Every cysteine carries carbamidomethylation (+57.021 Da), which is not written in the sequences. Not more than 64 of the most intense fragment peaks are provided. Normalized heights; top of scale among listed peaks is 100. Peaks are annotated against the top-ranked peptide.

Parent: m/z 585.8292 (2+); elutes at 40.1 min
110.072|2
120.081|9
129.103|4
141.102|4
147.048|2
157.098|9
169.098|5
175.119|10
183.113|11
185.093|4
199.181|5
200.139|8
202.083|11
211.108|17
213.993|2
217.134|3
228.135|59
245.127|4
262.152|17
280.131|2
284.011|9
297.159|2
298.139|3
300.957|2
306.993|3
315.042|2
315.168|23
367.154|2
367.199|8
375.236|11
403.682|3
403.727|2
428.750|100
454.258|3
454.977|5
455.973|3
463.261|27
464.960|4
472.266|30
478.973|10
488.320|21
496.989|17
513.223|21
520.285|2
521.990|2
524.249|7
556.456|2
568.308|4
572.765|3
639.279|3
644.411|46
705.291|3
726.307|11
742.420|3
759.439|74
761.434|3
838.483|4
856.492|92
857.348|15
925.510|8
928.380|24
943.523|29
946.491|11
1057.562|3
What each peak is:
129.10,int GV-CO
157.10,int GV
175.12,y1+
185.09,int SP
200.14,a2+
202.08,int NS
211.11,b2-NH3+
228.14,b2+
245.13,y2-NH3+
262.15,y2+
297.16,b3-H2O+
298.14,b3-NH3+
315.17,b3+
375.24,y3+
428.75,y8++
463.26,y9-H2O++
472.27,y9++
488.32,y4+
520.29,y10-H2O++
644.41,y6+
759.44,y7+
838.48,y8-H2O+
856.49,y8+
925.51,y9-H2O+
943.52,y9+
1057.56,y10+
Possible sequences:
1. LNSPN[Deamidated]GVLLSR 99%
Modifications: deamidation on N5; Protein: Semaphorin-6D (SEMA6D, Q8NFY4); Taxon: Homo sapiens; Precursor neutral mass: 1169.644 Da

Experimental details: This one is from Homo sapiens. Fragmentation was carried out by HCD.